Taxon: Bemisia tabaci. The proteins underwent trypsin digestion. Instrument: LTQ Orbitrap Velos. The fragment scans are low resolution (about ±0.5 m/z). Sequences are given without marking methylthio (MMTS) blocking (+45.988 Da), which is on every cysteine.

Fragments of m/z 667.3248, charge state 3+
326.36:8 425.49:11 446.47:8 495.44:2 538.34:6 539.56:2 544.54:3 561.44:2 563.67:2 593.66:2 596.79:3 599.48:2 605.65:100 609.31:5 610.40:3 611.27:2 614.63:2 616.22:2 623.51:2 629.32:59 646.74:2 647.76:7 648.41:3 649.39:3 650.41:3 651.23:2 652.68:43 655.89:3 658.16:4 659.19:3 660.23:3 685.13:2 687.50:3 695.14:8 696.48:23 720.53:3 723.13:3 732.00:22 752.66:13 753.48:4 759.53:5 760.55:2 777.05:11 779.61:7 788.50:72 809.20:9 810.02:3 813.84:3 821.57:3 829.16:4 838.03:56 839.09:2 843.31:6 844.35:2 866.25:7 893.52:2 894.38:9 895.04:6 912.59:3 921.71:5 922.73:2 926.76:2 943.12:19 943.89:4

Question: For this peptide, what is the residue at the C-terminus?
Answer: K = lysine.

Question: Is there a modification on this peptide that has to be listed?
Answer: No, none.

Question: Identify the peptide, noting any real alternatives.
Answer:
- DPIVLAPHNTVGDVFECK [99%]

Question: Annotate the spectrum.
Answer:
326.36: b3
425.49: b4 or y3
538.34: b5
609.31: b6
629.32: y17 3+
647.76: y11 2+
696.48: y12 2+
732.00: y13 2+
788.50: y14 2+ or b15 2+
838.03: y15 2+
894.38: y16 2+
943.12: y17 2+

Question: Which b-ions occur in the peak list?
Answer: b3, b5 and b6.

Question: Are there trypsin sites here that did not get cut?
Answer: Missed cleavages: none.